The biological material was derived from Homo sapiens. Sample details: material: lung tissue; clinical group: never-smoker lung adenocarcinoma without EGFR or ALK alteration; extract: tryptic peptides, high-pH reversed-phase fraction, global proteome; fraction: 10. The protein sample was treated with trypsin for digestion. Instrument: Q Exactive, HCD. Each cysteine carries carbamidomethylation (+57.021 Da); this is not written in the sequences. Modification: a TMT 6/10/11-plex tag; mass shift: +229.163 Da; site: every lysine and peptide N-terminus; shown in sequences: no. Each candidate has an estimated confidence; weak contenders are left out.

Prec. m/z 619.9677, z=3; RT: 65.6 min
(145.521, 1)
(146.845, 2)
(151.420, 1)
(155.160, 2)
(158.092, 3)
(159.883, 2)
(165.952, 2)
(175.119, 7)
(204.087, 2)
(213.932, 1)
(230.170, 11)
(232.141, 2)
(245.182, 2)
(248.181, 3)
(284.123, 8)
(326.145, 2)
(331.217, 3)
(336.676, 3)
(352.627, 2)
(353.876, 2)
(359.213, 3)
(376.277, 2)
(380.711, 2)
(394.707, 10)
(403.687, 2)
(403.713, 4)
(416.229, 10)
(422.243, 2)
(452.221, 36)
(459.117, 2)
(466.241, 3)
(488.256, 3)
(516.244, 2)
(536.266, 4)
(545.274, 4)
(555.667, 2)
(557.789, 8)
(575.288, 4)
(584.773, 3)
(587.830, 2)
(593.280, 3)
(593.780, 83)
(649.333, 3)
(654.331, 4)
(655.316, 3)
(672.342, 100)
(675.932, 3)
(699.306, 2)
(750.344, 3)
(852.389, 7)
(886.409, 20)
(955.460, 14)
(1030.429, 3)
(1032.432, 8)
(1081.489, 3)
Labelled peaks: 158.092: y1-NH3; 175.119: y1; 230.170: intact tag; 232.141: y2; 284.123: int. DPA; 331.217: a1; 336.676: y6 2+; 359.213: b1; 394.707: b5 2+; 452.221: b6 2+; 488.256: b2; 536.266: b8 2+; 545.274: b3; 575.288: y5; 584.773: b9-H2O 2+; 593.780: b9 2+; 654.331: y6-H2O; 655.316: y6-NH3; 672.342: y6; 750.344: y14 2+; 886.409: b6-NH3; 955.460: y9
Best match: EEGSRDPADPSQQGR, 99%
Matched intensity: 77%
Backbone bonds with an ion: 10 of 14
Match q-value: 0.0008
Order taken from the database: S4-R5, P7-A8, S11-Q13